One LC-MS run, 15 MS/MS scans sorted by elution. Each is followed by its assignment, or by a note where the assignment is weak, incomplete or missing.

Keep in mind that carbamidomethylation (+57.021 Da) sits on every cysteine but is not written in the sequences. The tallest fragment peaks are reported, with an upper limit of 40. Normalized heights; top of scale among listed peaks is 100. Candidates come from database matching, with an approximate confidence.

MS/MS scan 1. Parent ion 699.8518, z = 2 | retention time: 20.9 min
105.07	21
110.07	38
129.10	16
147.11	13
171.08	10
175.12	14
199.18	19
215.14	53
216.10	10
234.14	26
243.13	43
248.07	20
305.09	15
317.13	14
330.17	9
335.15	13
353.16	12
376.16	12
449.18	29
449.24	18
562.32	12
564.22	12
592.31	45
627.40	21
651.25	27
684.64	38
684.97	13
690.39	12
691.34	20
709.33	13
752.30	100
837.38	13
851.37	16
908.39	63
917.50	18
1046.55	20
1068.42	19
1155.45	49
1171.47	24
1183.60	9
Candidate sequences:
  NTHENIQLSQSK | 99%
Precursor mass error: -0.6 ppm; Share of listed intensity explained: 30%; Bonds covered: 8 of 11; Protein match: Membrane-bound glycerophospholipid O-acyltransferase 2 (MBOAT2, Q6ZWT7); Neutral mass: 1397.689 Da
Annotated peaks:
105.07	21	n/a
110.07	38	immonium H
129.10	16	y1-18
147.11	13	y1
171.08	10	n/a
175.12	14	n/a
199.18	19	n/a
215.14	53	n/a
216.10	10	b2
234.14	26	y2
243.13	43	n/a
248.07	20	n/a
305.09	15	n/a
317.13	14	n/a
330.17	9	n/a
335.15	13	b3-18
353.16	12	b3
376.16	12	n/a
449.18	29	n/a
449.24	18	y4
562.32	12	y5
564.22	12	n/a
592.31	45	y10^2+
627.40	21	n/a
651.25	27	n/a
684.64	38	n/a
684.97	13	n/a
690.39	12	n/a
691.34	20	p-17^2+
709.33	13	b6
752.30	100	n/a
837.38	13	n/a
851.37	16	n/a
908.39	63	n/a
917.50	18	y8
1046.55	20	y9
1068.42	19	n/a
1155.45	49	n/a
1171.47	24	n/a
1183.60	9	y10
Probably co-isolated: LESCGVTSDNCR/2 at m/z 699.29, with y1 175.12, b2 243.13, b3 330.17, y4 564.22, y5 651.25, y6 752.30, y7 851.37, y8 908.39, y9 1068.42, y10 1155.45

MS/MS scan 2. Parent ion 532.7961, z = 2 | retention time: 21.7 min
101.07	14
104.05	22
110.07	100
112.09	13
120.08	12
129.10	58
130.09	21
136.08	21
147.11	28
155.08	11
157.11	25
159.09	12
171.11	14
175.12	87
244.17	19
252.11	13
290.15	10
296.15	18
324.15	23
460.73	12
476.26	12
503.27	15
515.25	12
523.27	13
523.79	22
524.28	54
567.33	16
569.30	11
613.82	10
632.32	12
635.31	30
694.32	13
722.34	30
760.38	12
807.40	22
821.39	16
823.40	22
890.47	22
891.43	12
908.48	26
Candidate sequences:
  RPLEAPPER | 99%
Precursor mass error: +0.2 ppm; Share of listed intensity explained: 30%; Bonds covered: 4 of 8; Protein match: Tumor necrosis factor alpha-induced protein 2 (TNFAIP2, Q03169); Neutral mass: 1063.578 Da
Annotated peaks:
101.07	14	n/a
104.05	22	n/a
110.07	100	n/a
112.09	13	immonium R-17
120.08	12	n/a
129.10	58	n/a
130.09	21	n/a
136.08	21	n/a
147.11	28	n/a
155.08	11	n/a
157.11	25	y1-18
159.09	12	n/a
171.11	14	n/a
175.12	87	y1
244.17	19	n/a
252.11	13	n/a
290.15	10	n/a
296.15	18	n/a
324.15	23	n/a
460.73	12	n/a
476.26	12	n/a
503.27	15	n/a
515.25	12	n/a
523.27	13	n/a
523.79	22	p-18^2+
524.28	54	p-17^2+
567.33	16	b5
569.30	11	y5
613.82	10	n/a
632.32	12	n/a
635.31	30	n/a
694.32	13	n/a
722.34	30	n/a
760.38	12	n/a
807.40	22	n/a
821.39	16	n/a
823.40	22	n/a
890.47	22	b8
891.43	12	n/a
908.48	26	y8

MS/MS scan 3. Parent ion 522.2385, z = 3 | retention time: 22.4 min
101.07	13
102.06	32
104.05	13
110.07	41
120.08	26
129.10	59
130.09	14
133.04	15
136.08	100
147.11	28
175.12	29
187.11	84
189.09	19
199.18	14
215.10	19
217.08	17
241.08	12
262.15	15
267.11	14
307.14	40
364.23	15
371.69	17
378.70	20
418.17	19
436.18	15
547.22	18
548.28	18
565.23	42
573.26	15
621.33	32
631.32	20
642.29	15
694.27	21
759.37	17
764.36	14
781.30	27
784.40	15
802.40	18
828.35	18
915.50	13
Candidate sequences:
  IIHEAGYSEEECK | 99%
Precursor mass error: +3.9 ppm; Share of listed intensity explained: 60%; Bonds covered: 8 of 12; Protein match: Guanine nucleotide-binding protein G(i) subunit alpha-1 (GNAI1, P63096); Neutral mass: 1563.694 Da
Annotated peaks:
101.07	13	n/a
102.06	32	immonium E
104.05	13	n/a
110.07	41	immonium H
120.08	26	n/a
129.10	59	y1-18
130.09	14	y1-17
133.04	15	immonium C(cam)
136.08	100	immonium Y
147.11	28	y1
175.12	29	n/a
187.11	84	n/a
189.09	19	internal-SE-28
199.18	14	a2
215.10	19	n/a
217.08	17	internal-SE
241.08	12	n/a
262.15	15	n/a
267.11	14	internal-HE
307.14	40	y2
364.23	15	b3
371.69	17	n/a
378.70	20	n/a
418.17	19	y3-18
436.18	15	y3
547.22	18	y4-18
548.28	18	n/a
565.23	42	y4
573.26	15	n/a
621.33	32	b6
631.32	20	n/a
642.29	15	n/a
694.27	21	y5
759.37	17	n/a
764.36	14	n/a
781.30	27	y6
784.40	15	b7
802.40	18	n/a
828.35	18	n/a
915.50	13	n/a

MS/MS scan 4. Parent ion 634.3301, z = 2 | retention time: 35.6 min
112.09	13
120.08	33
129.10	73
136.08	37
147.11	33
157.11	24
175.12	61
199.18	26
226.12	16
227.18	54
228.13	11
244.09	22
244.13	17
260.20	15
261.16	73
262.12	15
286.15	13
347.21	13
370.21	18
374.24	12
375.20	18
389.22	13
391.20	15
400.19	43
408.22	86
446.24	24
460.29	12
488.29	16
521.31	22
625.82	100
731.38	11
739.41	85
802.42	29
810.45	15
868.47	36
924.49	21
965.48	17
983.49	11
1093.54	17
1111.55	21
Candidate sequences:
  RGADLGNSPPQR | 60%
  RGALDGNSPPQR | 15%
  another sequence or form | 25%
The peaks leave doubt about the order of one residue pair.
Neutral mass: 1266.646 Da
Annotated peaks (best match):
112.09	13	immonium R-17
120.08	33	n/a
129.10	73	n/a
136.08	37	n/a
147.11	33	n/a
157.11	24	y1-18
175.12	61	y1
199.18	26	n/a
226.12	16	n/a
227.18	54	n/a
228.13	11	n/a
244.09	22	internal-GAD
244.13	17	n/a
260.20	15	n/a
261.16	73	n/a
262.12	15	n/a
286.15	13	y2-17
347.21	13	n/a
370.21	18	n/a
374.24	12	n/a
375.20	18	n/a
389.22	13	n/a
391.20	15	n/a
400.19	43	b4
408.22	86	n/a
446.24	24	n/a
460.29	12	n/a
488.29	16	n/a
521.31	22	n/a
625.82	100	p-17^2+
731.38	11	n/a
739.41	85	n/a
802.42	29	n/a
810.45	15	n/a
868.47	36	y8
924.49	21	n/a
965.48	17	b10
983.49	11	y9
1093.54	17	b11
1111.55	21	y11

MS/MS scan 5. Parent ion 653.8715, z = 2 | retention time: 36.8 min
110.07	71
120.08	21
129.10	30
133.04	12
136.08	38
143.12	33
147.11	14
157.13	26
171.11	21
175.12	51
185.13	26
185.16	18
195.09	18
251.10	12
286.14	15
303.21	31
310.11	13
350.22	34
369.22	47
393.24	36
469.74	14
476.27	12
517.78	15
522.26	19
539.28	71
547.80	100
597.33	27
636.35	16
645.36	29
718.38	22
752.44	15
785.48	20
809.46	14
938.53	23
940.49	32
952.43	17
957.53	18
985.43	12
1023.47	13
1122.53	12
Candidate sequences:
  LVHGDIFRPPR | 99%
Precursor mass error: -1.6 ppm; Share of listed intensity explained: 62%; Bonds covered: 6 of 10; Protein match: Transmembrane 9 superfamily member 2 (TM9SF2, Q99805); Neutral mass: 1305.728 Da
Annotated peaks:
110.07	71	immonium H
120.08	21	immonium F
129.10	30	n/a
133.04	12	n/a
136.08	38	n/a
143.12	33	n/a
147.11	14	n/a
157.13	26	n/a
171.11	21	n/a
175.12	51	y1
185.13	26	n/a
185.16	18	a2
195.09	18	internal-HG
251.10	12	n/a
286.14	15	internal-GDI
303.21	31	n/a
310.11	13	internal-HGD
350.22	34	b3
369.22	47	y3
393.24	36	y6^2+
469.74	14	n/a
476.27	12	n/a
517.78	15	n/a
522.26	19	b5
539.28	71	y9-17^2+
547.80	100	y9^2+
597.33	27	y10^2+
636.35	16	n/a
645.36	29	p-17^2+
718.38	22	n/a
752.44	15	n/a
785.48	20	y6
809.46	14	n/a
938.53	23	b8
940.49	32	y8-17
952.43	17	n/a
957.53	18	y8
985.43	12	n/a
1023.47	13	n/a
1122.53	12	n/a

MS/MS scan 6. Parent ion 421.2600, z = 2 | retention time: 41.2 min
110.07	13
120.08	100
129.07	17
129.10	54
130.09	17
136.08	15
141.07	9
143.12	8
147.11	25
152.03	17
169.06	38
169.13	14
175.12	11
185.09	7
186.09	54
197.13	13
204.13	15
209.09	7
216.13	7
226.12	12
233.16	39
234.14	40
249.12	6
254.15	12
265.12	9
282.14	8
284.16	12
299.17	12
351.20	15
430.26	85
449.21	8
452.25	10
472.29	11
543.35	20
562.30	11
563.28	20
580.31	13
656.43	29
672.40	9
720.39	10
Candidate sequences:
  GQLLPVSK | 99%
Precursor mass error: -1.7 ppm; Share of listed intensity explained: 52%; Bonds covered: 5 of 7; Protein match: Epiplakin (EPPK1, P58107); Neutral mass: 840.505 Da
Annotated peaks:
110.07	13	n/a
120.08	100	n/a
129.07	17	n/a
129.10	54	y1-18
130.09	17	y1-17
136.08	15	n/a
141.07	9	n/a
143.12	8	n/a
147.11	25	y1
152.03	17	n/a
169.06	38	b2-17
169.13	14	internal-PV-28
175.12	11	n/a
185.09	7	n/a
186.09	54	b2
197.13	13	internal-PV
204.13	15	n/a
209.09	7	n/a
216.13	7	y2-18
226.12	12	n/a
233.16	39	n/a
234.14	40	y2
249.12	6	n/a
254.15	12	n/a
265.12	9	n/a
282.14	8	b3-17
284.16	12	internal-PVS
299.17	12	b3
351.20	15	n/a
430.26	85	y4
449.21	8	n/a
452.25	10	n/a
472.29	11	n/a
543.35	20	y5
562.30	11	n/a
563.28	20	n/a
580.31	13	n/a
656.43	29	y6
672.40	9	n/a
720.39	10	n/a

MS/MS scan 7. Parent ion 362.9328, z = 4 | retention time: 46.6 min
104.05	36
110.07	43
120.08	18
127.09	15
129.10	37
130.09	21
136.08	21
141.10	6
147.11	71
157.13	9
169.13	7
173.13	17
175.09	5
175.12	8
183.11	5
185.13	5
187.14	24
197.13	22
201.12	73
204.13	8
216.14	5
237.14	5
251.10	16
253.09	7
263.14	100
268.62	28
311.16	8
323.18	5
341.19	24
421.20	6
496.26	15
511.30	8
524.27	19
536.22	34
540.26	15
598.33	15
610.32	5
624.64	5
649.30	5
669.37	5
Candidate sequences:
  MPWHDIASAVHGK | 99%
Precursor mass error: -0.7 ppm; Share of listed intensity explained: 40%; Bonds covered: 6 of 12; Protein match: Phospholipase D1 (PLD1, Q13393); Neutral mass: 1447.702 Da
Annotated peaks:
104.05	36	immonium M
110.07	43	immonium H
120.08	18	n/a
127.09	15	n/a
129.10	37	y1-18
130.09	21	y1-17
136.08	21	n/a
141.10	6	n/a
147.11	71	y1
157.13	9	n/a
169.13	7	n/a
173.13	17	n/a
175.09	5	n/a
175.12	8	n/a
183.11	5	n/a
185.13	5	n/a
187.14	24	n/a
197.13	22	n/a
201.12	73	n/a
204.13	8	y2
216.14	5	n/a
237.14	5	n/a
251.10	16	n/a
253.09	7	n/a
263.14	100	n/a
268.62	28	n/a
311.16	8	n/a
323.18	5	y3-18
341.19	24	y3
421.20	6	internal-PWH
496.26	15	n/a
511.30	8	y5
524.27	19	n/a
536.22	34	internal-PWHD
540.26	15	n/a
598.33	15	y6
610.32	5	n/a
624.64	5	n/a
649.30	5	n/a
669.37	5	y7

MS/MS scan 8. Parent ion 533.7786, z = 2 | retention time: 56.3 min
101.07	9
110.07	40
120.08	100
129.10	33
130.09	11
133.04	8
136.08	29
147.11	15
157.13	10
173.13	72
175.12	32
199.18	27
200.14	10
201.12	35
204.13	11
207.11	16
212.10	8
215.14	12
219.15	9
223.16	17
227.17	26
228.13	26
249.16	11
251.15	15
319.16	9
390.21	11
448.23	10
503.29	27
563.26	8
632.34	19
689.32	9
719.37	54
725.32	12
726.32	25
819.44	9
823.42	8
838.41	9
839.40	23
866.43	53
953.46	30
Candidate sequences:
  LSFSEINTR | 99%
Precursor mass error: -2.6 ppm; Share of listed intensity explained: 52%; Bonds covered: 7 of 8; Protein match: Polypeptide N-acetylgalactosaminyltransferase 5 (GALNT5, Q7Z7M9); Neutral mass: 1065.543 Da
Annotated peaks:
101.07	9	n/a
110.07	40	n/a
120.08	100	immonium F
129.10	33	n/a
130.09	11	n/a
133.04	8	n/a
136.08	29	n/a
147.11	15	n/a
157.13	10	n/a
173.13	72	a2
175.12	32	y1
199.18	27	n/a
200.14	10	internal-IN-28
201.12	35	b2
204.13	11	n/a
207.11	16	n/a
212.10	8	n/a
215.14	12	n/a
219.15	9	n/a
223.16	17	n/a
227.17	26	n/a
228.13	26	internal-IN
249.16	11	n/a
251.15	15	n/a
319.16	9	n/a
390.21	11	y3
448.23	10	n/a
503.29	27	y4
563.26	8	n/a
632.34	19	y5
689.32	9	n/a
719.37	54	y6
725.32	12	n/a
726.32	25	n/a
819.44	9	n/a
823.42	8	n/a
838.41	9	n/a
839.40	23	n/a
866.43	53	y7
953.46	30	y8

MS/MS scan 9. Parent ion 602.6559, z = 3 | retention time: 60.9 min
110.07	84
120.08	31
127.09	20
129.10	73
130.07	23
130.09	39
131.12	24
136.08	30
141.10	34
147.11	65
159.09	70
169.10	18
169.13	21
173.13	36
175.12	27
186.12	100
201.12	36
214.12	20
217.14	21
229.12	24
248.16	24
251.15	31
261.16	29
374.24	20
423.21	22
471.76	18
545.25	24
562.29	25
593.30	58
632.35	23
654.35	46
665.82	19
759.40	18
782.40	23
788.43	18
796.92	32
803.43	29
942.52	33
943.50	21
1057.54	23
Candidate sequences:
  NVWVHLDGPGVTRPMK | 90%
Precursor mass error: +2.9 ppm; Share of listed intensity explained: 58%; Bonds covered: 6 of 15; Protein match: Coagulation factor XIII A chain (F13A1, P00488); Neutral mass: 1804.946 Da
Annotated peaks:
110.07	84	immonium H
120.08	31	n/a
127.09	20	n/a
129.10	73	y1-18
130.07	23	n/a
130.09	39	y1-17
131.12	24	n/a
136.08	30	n/a
141.10	34	n/a
147.11	65	y1
159.09	70	immonium W
169.10	18	n/a
169.13	21	n/a
173.13	36	internal-VT-28
175.12	27	n/a
186.12	100	a2
201.12	36	internal-VT
214.12	20	b2
217.14	21	n/a
229.12	24	internal-LD
248.16	24	n/a
251.15	31	internal-HL
261.16	29	n/a
374.24	20	n/a
423.21	22	internal-WVH
471.76	18	y9^2+
545.25	24	n/a
562.29	25	n/a
593.30	58	n/a
632.35	23	y5
654.35	46	y12^2+
665.82	19	n/a
759.40	18	n/a
782.40	23	n/a
788.43	18	n/a
796.92	32	y14^2+
803.43	29	n/a
942.52	33	y9
943.50	21	n/a
1057.54	23	y10

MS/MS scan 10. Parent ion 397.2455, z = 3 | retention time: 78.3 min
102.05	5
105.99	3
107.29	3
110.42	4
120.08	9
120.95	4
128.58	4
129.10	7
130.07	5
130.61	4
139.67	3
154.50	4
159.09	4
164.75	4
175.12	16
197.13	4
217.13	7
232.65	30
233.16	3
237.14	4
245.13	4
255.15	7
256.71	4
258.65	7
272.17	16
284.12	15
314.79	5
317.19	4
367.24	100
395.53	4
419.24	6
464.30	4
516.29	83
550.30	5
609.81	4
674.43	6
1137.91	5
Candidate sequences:
  LPRPKAPASPR | 25%
  RPHVKKATPR | 5%
  another sequence or form | 70%
More than one peptide fits the precursor and some of the fragments.
Neutral mass: 1188.715 Da
Annotated peaks (best match):
102.05	5	n/a
105.99	3	n/a
107.29	3	n/a
110.42	4	n/a
120.08	9	n/a
120.95	4	n/a
128.58	4	n/a
129.10	7	n/a
130.07	5	n/a
130.61	4	n/a
139.67	3	n/a
154.50	4	n/a
159.09	4	n/a
164.75	4	n/a
175.12	16	y1
197.13	4	n/a
217.13	7	n/a
232.65	30	b4^2+
233.16	3	n/a
237.14	4	n/a
245.13	4	n/a
255.15	7	y2-17
256.71	4	n/a
258.65	7	n/a
272.17	16	y2
284.12	15	n/a
314.79	5	n/a
317.19	4	n/a
367.24	100	b3
395.53	4	n/a
419.24	6	n/a
464.30	4	b4
516.29	83	n/a
550.30	5	n/a
609.81	4	n/a
674.43	6	n/a
1137.91	5	n/a

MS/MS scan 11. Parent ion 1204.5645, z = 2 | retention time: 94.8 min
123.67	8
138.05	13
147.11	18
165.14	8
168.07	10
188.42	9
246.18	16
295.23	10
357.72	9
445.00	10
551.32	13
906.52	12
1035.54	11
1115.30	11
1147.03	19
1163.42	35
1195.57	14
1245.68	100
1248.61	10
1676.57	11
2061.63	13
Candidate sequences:
  DSGYGIESCGHPIEVQQTGFVK | 90%
Precursor mass error: +1.3 ppm; Share of listed intensity explained: 66%; Bonds covered: 7 of 21; Protein match: Desmoglein-3 (DSG3, P32926); Neutral mass: 2407.114 Da
Annotated peaks:
123.67	8	n/a
138.05	13	n/a
147.11	18	y1
165.14	8	n/a
168.07	10	n/a
188.42	9	n/a
246.18	16	y2
295.23	10	n/a
357.72	9	n/a
445.00	10	n/a
551.32	13	y5
906.52	12	y8
1035.54	11	y9
1115.30	11	n/a
1147.03	19	y21^2+
1163.42	35	b11
1195.57	14	p-18^2+
1245.68	100	y11
1248.61	10	n/a
1676.57	11	n/a
2061.63	13	n/a

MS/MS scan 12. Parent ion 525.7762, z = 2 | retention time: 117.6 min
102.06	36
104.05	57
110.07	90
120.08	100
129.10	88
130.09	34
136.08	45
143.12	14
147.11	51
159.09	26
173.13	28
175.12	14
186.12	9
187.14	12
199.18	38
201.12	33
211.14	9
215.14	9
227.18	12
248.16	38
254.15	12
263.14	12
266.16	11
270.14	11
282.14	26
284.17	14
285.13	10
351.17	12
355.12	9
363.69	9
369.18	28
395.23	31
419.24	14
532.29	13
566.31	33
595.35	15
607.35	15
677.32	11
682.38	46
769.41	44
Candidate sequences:
  [Gln->pyro-Glu]-QGLSSSIFTK | 99%
Precursor mass error: -1.4 ppm; Share of listed intensity explained: 47%; Bonds covered: 6 of 9; Protein match: Alpha-aminoadipic semialdehyde dehydrogenase (ALDH7A1, P49419); Neutral mass: 1049.538 Da
Annotated peaks:
102.06	36	n/a
104.05	57	n/a
110.07	90	n/a
120.08	100	immonium F
129.10	88	y1-18
130.09	34	y1-17
136.08	45	n/a
143.12	14	n/a
147.11	51	y1
159.09	26	n/a
173.13	28	n/a
175.12	14	n/a
186.12	9	n/a
187.14	12	n/a
199.18	38	n/a
201.12	33	n/a
211.14	9	n/a
215.14	9	n/a
227.18	12	n/a
248.16	38	y2
254.15	12	a3
263.14	12	n/a
266.16	11	n/a
270.14	11	n/a
282.14	26	b3
284.17	14	n/a
285.13	10	n/a
351.17	12	b4-18
355.12	9	n/a
363.69	9	n/a
369.18	28	b4
395.23	31	y3
419.24	14	n/a
532.29	13	n/a
566.31	33	n/a
595.35	15	y5
607.35	15	n/a
677.32	11	n/a
682.38	46	y6
769.41	44	y7

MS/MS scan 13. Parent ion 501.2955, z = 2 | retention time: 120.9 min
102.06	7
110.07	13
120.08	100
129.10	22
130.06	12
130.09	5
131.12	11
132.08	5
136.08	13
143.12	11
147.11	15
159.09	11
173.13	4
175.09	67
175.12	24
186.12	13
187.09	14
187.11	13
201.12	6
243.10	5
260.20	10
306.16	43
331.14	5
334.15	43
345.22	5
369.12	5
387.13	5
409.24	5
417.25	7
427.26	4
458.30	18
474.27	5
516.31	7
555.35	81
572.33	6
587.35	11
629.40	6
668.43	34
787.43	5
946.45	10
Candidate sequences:
  FWLPPTIK | 99%
Precursor mass error: +1.9 ppm; Share of listed intensity explained: 57%; Bonds covered: 5 of 7; Protein match: Ceramide synthase 3 (CERS3, Q8IU89); Neutral mass: 1000.576 Da
Annotated peaks:
102.06	7	n/a
110.07	13	n/a
120.08	100	immonium F
129.10	22	y1-18
130.06	12	n/a
130.09	5	y1-17
131.12	11	n/a
132.08	5	n/a
136.08	13	n/a
143.12	11	n/a
147.11	15	y1
159.09	11	immonium W
173.13	4	n/a
175.09	67	n/a
175.12	24	n/a
186.12	13	n/a
187.09	14	n/a
187.11	13	n/a
201.12	6	n/a
243.10	5	n/a
260.20	10	y2
306.16	43	a2
331.14	5	n/a
334.15	43	b2
345.22	5	n/a
369.12	5	n/a
387.13	5	n/a
409.24	5	internal-LPPT
417.25	7	n/a
427.26	4	n/a
458.30	18	y4
474.27	5	n/a
516.31	7	n/a
555.35	81	y5
572.33	6	n/a
587.35	11	n/a
629.40	6	n/a
668.43	34	y6
787.43	5	n/a
946.45	10	n/a

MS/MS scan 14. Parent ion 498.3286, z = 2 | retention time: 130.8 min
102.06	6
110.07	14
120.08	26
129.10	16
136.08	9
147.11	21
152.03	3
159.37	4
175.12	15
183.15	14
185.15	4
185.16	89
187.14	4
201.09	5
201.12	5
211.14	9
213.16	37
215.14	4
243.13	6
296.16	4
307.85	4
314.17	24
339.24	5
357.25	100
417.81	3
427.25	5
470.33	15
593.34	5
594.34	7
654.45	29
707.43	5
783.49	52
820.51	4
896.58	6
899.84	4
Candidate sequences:
  VLEALLPLK | 99%
Precursor mass error: -0.0 ppm; Share of listed intensity explained: 80%; Bonds covered: 6 of 8; Protein match: Fatty acid synthase (FASN, P49327); Neutral mass: 994.643 Da
Annotated peaks:
102.06	6	immonium E
110.07	14	n/a
120.08	26	n/a
129.10	16	y1-18
136.08	9	n/a
147.11	21	y1
152.03	3	n/a
159.37	4	n/a
175.12	15	n/a
183.15	14	internal-LP-28
185.15	4	n/a
185.16	89	a2
187.14	4	n/a
201.09	5	internal-EA
201.12	5	n/a
211.14	9	internal-LP
213.16	37	b2
215.14	4	internal-LE-28
243.13	6	internal-LE
296.16	4	internal-LEA-18
307.85	4	n/a
314.17	24	internal-LEA
339.24	5	y3-18
357.25	100	y3
417.81	3	n/a
427.25	5	internal-LEAL
470.33	15	y4
593.34	5	n/a
594.34	7	n/a
654.45	29	y6
707.43	5	n/a
783.49	52	y7
820.51	4	n/a
896.58	6	y8
899.84	4	n/a

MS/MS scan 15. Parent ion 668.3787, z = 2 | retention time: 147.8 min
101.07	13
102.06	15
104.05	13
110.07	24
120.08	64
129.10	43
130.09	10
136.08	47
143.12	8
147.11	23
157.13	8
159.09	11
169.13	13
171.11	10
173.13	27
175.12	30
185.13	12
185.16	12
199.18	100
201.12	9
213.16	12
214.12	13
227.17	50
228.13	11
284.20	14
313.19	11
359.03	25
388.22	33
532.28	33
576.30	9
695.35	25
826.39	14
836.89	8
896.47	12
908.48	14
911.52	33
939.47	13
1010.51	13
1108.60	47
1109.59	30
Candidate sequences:
  LIVALMYPPYR | 99%
Precursor mass error: +0.6 ppm; Share of listed intensity explained: 49%; Bonds covered: 7 of 10; Neutral mass: 1334.743 Da
Annotated peaks:
101.07	13	n/a
102.06	15	n/a
104.05	13	immonium M
110.07	24	n/a
120.08	64	n/a
129.10	43	n/a
130.09	10	n/a
136.08	47	immonium Y
143.12	8	internal-VA-28
147.11	23	n/a
157.13	8	internal-AL-28
159.09	11	n/a
169.13	13	n/a
171.11	10	internal-VA
173.13	27	n/a
175.12	30	y1
185.13	12	internal-AL
185.16	12	internal-IV-28
199.18	100	a2
201.12	9	n/a
213.16	12	internal-IV
214.12	13	n/a
227.17	50	b2
228.13	11	n/a
284.20	14	internal-IVA
313.19	11	n/a
359.03	25	n/a
388.22	33	n/a
532.28	33	y4
576.30	9	n/a
695.35	25	y5
826.39	14	y6
836.89	8	n/a
896.47	12	n/a
908.48	14	n/a
911.52	33	n/a
939.47	13	y7
1010.51	13	y8
1108.60	47	n/a
1109.59	30	y9

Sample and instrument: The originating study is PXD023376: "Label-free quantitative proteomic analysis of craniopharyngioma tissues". The sample analysed here came from Homo sapiens. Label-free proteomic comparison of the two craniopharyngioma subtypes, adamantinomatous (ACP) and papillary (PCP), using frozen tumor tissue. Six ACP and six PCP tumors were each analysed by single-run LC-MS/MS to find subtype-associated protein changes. Sample details: material: tumor tissue; clinical group: papillary craniopharyngioma. The digestion used trypsin. Fragmentation: HCD; instrument: Q Exactive Plus.